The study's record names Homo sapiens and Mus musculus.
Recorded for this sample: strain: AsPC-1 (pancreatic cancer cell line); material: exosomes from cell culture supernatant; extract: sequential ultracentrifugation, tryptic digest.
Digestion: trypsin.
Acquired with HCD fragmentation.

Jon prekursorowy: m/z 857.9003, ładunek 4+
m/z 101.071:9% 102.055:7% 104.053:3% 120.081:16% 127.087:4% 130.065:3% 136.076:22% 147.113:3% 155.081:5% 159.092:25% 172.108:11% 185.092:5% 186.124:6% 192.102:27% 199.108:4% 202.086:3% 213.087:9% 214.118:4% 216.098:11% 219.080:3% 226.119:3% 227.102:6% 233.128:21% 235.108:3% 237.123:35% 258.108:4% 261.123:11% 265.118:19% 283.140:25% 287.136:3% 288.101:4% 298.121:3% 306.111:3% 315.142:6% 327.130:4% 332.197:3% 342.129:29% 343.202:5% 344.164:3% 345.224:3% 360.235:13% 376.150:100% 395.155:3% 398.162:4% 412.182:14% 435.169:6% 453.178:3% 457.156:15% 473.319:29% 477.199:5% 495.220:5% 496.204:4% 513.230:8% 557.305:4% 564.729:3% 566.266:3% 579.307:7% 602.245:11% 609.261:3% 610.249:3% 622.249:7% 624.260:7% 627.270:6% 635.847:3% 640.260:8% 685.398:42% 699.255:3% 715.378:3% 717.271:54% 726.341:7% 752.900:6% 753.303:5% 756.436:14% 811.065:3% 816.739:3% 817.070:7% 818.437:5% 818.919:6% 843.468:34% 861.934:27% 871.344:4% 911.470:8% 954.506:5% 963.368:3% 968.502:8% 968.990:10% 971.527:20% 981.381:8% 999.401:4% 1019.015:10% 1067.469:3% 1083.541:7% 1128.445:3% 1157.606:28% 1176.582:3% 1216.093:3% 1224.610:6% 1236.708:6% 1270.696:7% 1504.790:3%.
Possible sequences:
* YTPYDPEDPGQETNVSMSFIWQSAPDIGRK (99%)
Monoisotopic mass: 3427.5667 Da | Error: +1.6 ppm | Explained intensity: 84% | Observed mass: 3427.572 Da
Peak labels: 101.071 (Imm-Q) | 102.055 (Imm-E) | 104.053 (Imm-M) | 120.081 (Imm-F) | 127.087 (int PG-CO) | 136.076 (Imm-Y) | 147.113 (y1) | 155.081 (int PG) | 159.092 (Imm-W) | 172.108 (y3-NH3^2) | 185.092 (int DP-CO) | 186.124 (int NV-CO) | 199.108 (int TP) | 213.087 (int DP) | 214.118 (int NV) | 216.098 (int TN) | 219.080 (int SM) | 227.102 (int PE) | 233.128 (int PY-CO) | 235.108 (int SF) | 237.123 (a2) | 258.108 (int QE) | 261.123 (int PY) | 265.118 (b2) | 283.140 (int PGQ) | 287.136 (int QSA) | 288.101 (int SMS-H2O) | 306.111 (int SMS) | 342.129 (int DPE) | 343.202 (y6^2) | 344.164 (b3-H2O) | 360.235 (y3) | 376.150 (int PYD) | 412.182 (int PGQE) | 453.178 (int SMSF) | 457.156 (int DPED) | 473.319 (y4) | 477.199 (int TPYD) | 496.204 (int PEDPG) | 513.230 (int PGQET) | 579.307 (y10^2) | 602.245 (int PYDPE) | 622.249 (b5-H2O) | 624.260 (int PEDPGQ) | 627.270 (int PGQETN) | 635.847 (y11^2) | 640.260 (b5) | 685.398 (y6) | 717.271 (int PYDPED) | 752.900 (y13^2) | 756.436 (y7) | 816.739 (y22^3) | 817.070 (y22^3 iso1) | 843.468 (y8) | 861.934 (y15^2) | 911.470 (y16^2) | 954.506 (y9-NH3) | 963.368 (b8-H2O) | 971.527 (y9) | 981.381 (b8) | 1019.015 (y18^2) | 1083.541 (y19^2) | 1157.606 (y10) | 1216.093 (y22-NH3^2) | 1224.610 (y22^2) | 1270.696 (y11) | 1504.790 (y13)